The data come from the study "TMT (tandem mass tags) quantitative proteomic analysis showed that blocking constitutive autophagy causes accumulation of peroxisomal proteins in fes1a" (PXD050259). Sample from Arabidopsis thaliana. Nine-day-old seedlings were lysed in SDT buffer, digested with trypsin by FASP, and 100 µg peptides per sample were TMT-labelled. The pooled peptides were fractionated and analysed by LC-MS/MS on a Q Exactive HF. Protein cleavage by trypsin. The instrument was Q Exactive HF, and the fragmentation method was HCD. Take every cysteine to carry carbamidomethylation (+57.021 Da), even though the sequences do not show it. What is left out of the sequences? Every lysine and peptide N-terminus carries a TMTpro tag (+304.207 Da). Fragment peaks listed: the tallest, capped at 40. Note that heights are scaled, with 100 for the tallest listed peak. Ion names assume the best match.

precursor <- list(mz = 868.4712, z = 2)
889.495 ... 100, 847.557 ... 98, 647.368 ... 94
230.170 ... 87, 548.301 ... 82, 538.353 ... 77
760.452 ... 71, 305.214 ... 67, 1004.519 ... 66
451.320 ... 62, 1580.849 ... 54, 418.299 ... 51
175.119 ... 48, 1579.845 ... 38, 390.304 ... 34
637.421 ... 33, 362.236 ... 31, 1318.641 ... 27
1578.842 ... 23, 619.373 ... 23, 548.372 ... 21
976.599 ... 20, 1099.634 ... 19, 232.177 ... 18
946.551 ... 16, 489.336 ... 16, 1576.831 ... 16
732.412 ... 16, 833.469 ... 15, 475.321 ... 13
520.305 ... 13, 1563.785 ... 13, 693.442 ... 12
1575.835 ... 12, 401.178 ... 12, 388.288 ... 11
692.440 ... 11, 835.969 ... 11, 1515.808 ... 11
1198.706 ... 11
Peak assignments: 175.119 is y1 | 305.214 is whole tag | 390.304 is a1 | 401.178 is y3-NH3 | 418.299 is b1 | 489.336 is b2 | 833.469 is b5 | 946.551 is b6 | 1004.519 is y8 | 1318.641 is y11
Sequence: IAQDTLIQMNER
Estimated probability: 0.99
Competing matches: nothing close
Chemical formula: C67[13C]7H127N19[15N]2O24S | Bond coverage: 6 of 11 | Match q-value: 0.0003 | Order not fixed by the main ion series: Q3-D4, I7-E11
Probably mixed in: GGEVIEPLVSK (2+, m/z 868.53): 451.320 is y1 | 538.353 is y2 | 548.301 is b3 | 637.421 is y3 | 647.368 is b4 | 760.452 is b5 | 847.557 is y5 | 889.495 is b6 | 976.599 is y6 | 1099.634 is b8 | 1198.706 is b9